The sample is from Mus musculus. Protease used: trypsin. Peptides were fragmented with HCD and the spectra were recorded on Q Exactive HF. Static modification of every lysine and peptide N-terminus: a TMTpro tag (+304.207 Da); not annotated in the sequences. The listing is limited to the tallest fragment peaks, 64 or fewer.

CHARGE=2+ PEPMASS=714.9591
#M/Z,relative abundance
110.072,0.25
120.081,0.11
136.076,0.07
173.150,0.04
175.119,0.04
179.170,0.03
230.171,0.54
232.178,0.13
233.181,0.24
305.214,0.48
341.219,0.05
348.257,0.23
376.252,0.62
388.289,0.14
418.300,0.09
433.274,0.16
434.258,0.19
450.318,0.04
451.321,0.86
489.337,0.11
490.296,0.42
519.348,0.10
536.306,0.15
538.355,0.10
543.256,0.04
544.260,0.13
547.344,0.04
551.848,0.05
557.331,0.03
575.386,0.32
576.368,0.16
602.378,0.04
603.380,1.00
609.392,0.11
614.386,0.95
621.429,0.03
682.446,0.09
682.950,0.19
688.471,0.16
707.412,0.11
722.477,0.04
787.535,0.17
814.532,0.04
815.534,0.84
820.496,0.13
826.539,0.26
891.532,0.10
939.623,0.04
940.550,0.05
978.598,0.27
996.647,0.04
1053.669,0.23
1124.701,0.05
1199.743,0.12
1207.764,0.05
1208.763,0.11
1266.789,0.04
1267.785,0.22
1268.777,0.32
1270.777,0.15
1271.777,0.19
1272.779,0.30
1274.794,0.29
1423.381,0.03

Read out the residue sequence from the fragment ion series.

The precursor, m/z 714.9591 with charge state 2+, has neutral mass 1427.904 Da.

Starting from water plus a proton (19.018), the y series reads from the C-terminus:
y1 451.321: +432.303 = K(+304.21)
y2 614.386: +163.065 = Y
y4 826.539: +212.153 = a gap consistent with L/I + V
y5 939.623: +113.084 = L/I
y6 996.647: +57.024 = G
y7 1053.669: +57.022 = G
Beyond the last y ion, up to the whole peptide (MH+): 375.24 = A with the terminal +304.21

From the N-terminus, the b series, with one proton (1.007) as its origin:
b1 376.252: +375.245 = A with the terminal +304.21
b2 433.274: +57.022 = G
b3 490.296: +57.022 = G
b4 603.380: +113.084 = L/I
b6 815.534: +212.154 = a gap consistent with L/I + V
b7 978.598: +163.064 = Y
Gap from the last b ion to MH+ - H2O: 432.30 = K(+304.21)

So far the sequence reads AGGL{212.154}YK, with masses in place of the unread parts. L stands for leucine or isoleucine, which have the same mass.

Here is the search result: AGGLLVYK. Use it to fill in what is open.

LV accounts for the 212.154 gap (calc. 212.152).
Total: 1427.900 Da calculated, 1427.904 Da from the precursor.

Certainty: very strong, 99%
Ions assigned:
| m/z | ion |
|---|---|
| 451.321 | y1 +K |
| 614.386 | y2 +Y |
| 826.539 | y4 +LV |
| 939.623 | y5 +L |
| 996.647 | y6 +G |
| 1053.669 | y7 +G |
| 376.252 | b1 +A |
| 433.274 | b2 +G |
| 490.296 | b3 +G |
| 603.380 | b4 +L |
| 815.534 | b6 +LV |
| 978.598 | b7 +Y |
| 348.257 | a1 |
| 575.386 | a4 |
| 787.535 | a6 |
| 341.219 | int. GGLL |
| 136.076 | imm Y |
| 305.214 | cleaved tag |